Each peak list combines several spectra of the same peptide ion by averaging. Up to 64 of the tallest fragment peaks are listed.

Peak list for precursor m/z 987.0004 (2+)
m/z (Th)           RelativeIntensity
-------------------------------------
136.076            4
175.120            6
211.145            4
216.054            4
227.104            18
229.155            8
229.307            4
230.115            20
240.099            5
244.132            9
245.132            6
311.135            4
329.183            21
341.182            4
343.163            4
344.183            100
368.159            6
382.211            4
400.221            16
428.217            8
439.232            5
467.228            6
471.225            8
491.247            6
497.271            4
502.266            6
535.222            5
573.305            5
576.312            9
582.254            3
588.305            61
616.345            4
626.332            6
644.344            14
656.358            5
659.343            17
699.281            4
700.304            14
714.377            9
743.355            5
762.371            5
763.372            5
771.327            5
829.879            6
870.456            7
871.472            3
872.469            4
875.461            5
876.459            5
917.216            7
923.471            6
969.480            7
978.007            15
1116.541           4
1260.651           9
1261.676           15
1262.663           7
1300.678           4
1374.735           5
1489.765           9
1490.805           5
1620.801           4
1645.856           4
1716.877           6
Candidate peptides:
  QQAGVDIGN(+0.98)TIIADGSGLSR (0.90)
PTMs: deamidation on N9
Monoisotopic mass: 1971.9861 Da
Explained intensity: 21%
From protein: D-alanyl-D-alanine carboxypeptidase DacB (dacB, P24228)
Protein positions: 342-361
Residues whose order the peaks leave open: G4-V5, G8-I11, A13-D14, G15-S19
Matched peaks: p-H2O²⁺ 978.007, y13 1261.676, y6 576.312, y15 1489.765, y13 isotope 1262.663, y5-NH3 502.266, b4-NH3 368.159, b5-NH3 467.228, y18 1716.877, y1 175.120, y2-NH3 245.132, b2-NH3 240.099, y8 762.371, y14 1374.735, y9 875.461, b3-NH3 311.135, y17 1645.856, int. AGVD 343.163, b6-NH3 582.254

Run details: Material from Escherichia coli was analysed. For these spectra the fragmentation method was HCD.